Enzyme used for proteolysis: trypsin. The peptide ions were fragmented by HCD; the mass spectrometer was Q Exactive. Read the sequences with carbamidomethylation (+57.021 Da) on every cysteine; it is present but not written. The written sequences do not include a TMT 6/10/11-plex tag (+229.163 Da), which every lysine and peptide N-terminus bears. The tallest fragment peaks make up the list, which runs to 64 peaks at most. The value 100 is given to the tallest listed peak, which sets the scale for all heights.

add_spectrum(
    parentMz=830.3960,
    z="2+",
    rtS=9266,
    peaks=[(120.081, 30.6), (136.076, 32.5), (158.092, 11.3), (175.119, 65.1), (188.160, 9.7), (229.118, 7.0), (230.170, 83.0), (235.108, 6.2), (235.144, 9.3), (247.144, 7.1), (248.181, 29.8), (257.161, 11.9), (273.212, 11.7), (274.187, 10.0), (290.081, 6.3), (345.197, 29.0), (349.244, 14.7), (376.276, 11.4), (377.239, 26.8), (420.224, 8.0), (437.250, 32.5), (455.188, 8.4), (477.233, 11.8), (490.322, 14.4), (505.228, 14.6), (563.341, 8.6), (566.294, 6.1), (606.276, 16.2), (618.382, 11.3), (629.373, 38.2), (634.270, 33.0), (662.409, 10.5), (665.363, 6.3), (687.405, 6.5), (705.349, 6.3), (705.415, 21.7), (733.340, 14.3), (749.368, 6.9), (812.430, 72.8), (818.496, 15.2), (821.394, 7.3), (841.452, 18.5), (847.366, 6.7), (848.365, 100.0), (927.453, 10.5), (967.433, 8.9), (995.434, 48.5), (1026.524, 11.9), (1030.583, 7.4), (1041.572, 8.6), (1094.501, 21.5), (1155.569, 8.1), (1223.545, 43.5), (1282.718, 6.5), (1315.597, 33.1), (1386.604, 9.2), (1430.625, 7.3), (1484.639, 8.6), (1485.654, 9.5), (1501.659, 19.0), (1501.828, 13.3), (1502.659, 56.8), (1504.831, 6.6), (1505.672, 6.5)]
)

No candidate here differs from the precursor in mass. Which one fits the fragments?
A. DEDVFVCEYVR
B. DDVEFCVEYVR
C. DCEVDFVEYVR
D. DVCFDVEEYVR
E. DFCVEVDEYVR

Pick C, DCEVDFVEYVR. The counts of b and y ions that match are 10 for A, 12 for B, 19 for C, 10 for D and 10 for E.

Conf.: 99%
Assignments: [(120.08, "immonium F"), (136.08, "immonium Y"), (158.09, "y1-NH3"), (175.12, "y1"), (229.12, "int. EV"), (230.17, "tag ion"), (247.14, "int. FV"), (257.16, "y2-NH3"), (274.19, "y2"), (290.08, "int. CE"), (345.20, "b1"), (420.22, "y3-NH3"), (437.25, "y3"), (477.23, "a2"), (505.23, "b2"), (566.29, "y4"), (606.28, "a3"), (634.27, "b3"), (665.36, "y5"), (705.35, "a4"), (733.34, "b4"), (812.43, "y6"), (821.39, "precursor-H2O++"), (848.37, "b5"), (927.45, "y7"), (967.43, "a6"), (995.43, "b6"), (1026.52, "y8"), (1094.50, "b7"), (1155.57, "y9"), (1223.55, "b8"), (1315.60, "y10"), (1386.60, "b9")]